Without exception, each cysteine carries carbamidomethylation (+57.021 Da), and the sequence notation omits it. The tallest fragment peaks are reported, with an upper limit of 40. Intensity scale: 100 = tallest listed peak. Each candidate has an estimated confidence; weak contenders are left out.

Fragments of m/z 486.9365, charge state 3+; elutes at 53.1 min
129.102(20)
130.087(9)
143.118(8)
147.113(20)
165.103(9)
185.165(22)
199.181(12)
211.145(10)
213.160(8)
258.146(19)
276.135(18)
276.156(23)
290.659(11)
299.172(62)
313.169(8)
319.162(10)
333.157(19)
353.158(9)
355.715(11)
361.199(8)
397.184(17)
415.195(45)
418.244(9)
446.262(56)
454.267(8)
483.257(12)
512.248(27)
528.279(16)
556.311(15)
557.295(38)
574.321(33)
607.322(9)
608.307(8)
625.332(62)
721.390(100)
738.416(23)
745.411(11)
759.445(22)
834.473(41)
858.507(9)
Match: GNKDPLLFQGIEK
ID confidence: 99%
Could also be: none found
Elemental formula: C66H107N17O20; Explained intensity: 80%; Bonds covered: 8 of 12; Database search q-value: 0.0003; Taxon: Plasmodium berghei; Measured neutral mass: 1457.788 Da
Peak identities: 129.102 [y_1-18] | 130.087 [y_1-17] | 147.113 [y_1] | 211.145 [internal PL] | 258.146 [y_2-18] | 276.135 [internal FQ] | 276.156 [y_2] | 299.172 [internal QGI] | 313.169 [b_6^2] | 333.157 [internal FQG] | 361.199 [y_6^2] | 397.184 [b_4-18] | 415.195 [b_4] | 446.262 [y_4] | 454.267 [internal KDPL] | 512.248 [b_5] | 556.311 [y_5-18] | 557.295 [y_5-17] | 574.321 [y_5] | 607.322 [b_6-18] | 608.307 [b_6-17] | 625.332 [b_6] | 721.390 [y_6] | 738.416 [b_7] | 834.473 [y_7]

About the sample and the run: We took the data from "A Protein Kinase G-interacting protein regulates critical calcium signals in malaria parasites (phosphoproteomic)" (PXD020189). Sample species: Plasmodium berghei ANKA. Sample conditions: strain: ANKA. The protease here was trypsin. The instrument used was Orbitrap Fusion Lumos.